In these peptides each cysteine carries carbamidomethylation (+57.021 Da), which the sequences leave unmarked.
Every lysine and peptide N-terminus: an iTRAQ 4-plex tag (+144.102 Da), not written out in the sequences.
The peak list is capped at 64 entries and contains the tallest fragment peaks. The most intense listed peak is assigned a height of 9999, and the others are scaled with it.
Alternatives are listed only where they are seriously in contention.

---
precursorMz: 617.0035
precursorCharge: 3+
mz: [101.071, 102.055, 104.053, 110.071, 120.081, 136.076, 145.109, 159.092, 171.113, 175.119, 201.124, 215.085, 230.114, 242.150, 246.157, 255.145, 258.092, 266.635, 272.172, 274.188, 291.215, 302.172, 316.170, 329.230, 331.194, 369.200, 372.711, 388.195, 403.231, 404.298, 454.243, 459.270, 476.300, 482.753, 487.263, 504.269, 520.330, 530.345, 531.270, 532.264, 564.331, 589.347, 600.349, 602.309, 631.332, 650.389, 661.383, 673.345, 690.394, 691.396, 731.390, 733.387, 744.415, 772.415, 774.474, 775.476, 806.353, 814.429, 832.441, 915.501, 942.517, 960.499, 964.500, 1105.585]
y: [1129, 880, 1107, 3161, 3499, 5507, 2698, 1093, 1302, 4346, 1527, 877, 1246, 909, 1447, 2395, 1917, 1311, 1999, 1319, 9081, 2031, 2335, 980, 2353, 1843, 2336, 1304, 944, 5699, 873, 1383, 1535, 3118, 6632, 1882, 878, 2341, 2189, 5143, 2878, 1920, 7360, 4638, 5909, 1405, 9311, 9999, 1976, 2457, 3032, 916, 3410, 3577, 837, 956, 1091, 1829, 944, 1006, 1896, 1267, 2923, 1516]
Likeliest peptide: SHYVLYGLVAAMQPR
Confidence: confident
Calculated mass: 1847.9838 Da
Mass error: +2.6 ppm
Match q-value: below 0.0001
Neutral mass: 1847.989 Da
Order taken from the database: S1-H2, M12-Q13
Ion assignments: 673.345 y6 | 631.332 b4 | 136.076 imm(Y) | 532.264 b3 | 602.309 y5 | 175.119 y1 | 772.415 y7 | 744.415 b5 | 110.071 imm(H) | 482.753 b7²⁺ | 964.500 b7 | 145.109 tag ion | 255.145 y2-NH3 | 372.711 b5²⁺ | 316.170 b4²⁺ | 531.270 y4 | 272.172 y2 | 942.517 y9 | 504.269 a3 | 369.200 b2 | 1105.585 y10 | 266.635 b3²⁺ | 171.113 int GL | 101.071 imm(Q) | 104.053 imm(M) | 242.150 int VAA | 454.243 b6²⁺

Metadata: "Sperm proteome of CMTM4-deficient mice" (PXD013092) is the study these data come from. Derived from Mus musculus. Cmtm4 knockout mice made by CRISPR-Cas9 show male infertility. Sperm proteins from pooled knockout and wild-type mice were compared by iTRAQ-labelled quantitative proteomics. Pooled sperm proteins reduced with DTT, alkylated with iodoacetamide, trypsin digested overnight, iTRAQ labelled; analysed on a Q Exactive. Sample details: material: sperm; itraq mix: Cmtm4 knockout and wild type. Proteins were cut into peptides with trypsin. MS instrument: Q Exactive.